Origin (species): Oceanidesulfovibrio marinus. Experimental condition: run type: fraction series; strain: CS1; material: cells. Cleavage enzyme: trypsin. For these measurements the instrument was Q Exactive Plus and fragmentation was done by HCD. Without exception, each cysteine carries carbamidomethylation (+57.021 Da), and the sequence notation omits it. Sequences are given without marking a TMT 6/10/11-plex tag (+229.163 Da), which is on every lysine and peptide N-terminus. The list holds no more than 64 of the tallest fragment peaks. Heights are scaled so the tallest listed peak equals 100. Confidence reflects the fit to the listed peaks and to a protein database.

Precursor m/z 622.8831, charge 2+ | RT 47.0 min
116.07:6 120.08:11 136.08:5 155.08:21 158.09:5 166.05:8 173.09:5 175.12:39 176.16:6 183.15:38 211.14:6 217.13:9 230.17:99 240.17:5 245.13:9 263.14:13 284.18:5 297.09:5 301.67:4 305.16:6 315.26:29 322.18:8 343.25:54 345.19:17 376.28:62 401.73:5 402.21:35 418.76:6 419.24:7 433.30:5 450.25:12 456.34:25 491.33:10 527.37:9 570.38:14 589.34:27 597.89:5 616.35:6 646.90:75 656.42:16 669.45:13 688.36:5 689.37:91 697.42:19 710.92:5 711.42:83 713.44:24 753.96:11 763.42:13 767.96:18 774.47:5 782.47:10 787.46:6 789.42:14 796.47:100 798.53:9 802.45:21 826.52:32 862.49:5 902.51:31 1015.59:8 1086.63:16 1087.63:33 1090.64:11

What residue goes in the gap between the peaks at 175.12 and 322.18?
Gap: 147.06 | Match: phenylalanine (F) | Residue mass: 147.07

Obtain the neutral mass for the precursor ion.
It comes to 1243.752 Da, via (m/z − 1.00728) × 2.

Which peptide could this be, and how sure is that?
IIAEGLPFR
Confidence: confident

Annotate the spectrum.
imm F = 120.08, y1-NH3 = 158.09, y1 = 175.12, cleaved tag = 230.17, y2-NH3 = 305.16, a1 = 315.26, y2 = 322.18, b1 = 343.25, y3-NH3 = 402.21, y3 = 419.24, b2 = 456.34, b3 = 527.37, y5 = 589.34, b4 = 656.42, b5 = 713.44, y7 = 789.42, a6 = 798.53, b6 = 826.52, y8 = 902.51

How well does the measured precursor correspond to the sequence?
Theoretical m/z 622.8819; mass error +2.0 ppm.

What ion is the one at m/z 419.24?
m/z 419.24 is identified as y3, representing the last 3 residues (PFR), charge 1+.

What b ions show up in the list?
b1, b2, b3, b4, b5 and b6.

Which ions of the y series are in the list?
y1, y2, y3, y5, y7 and y8.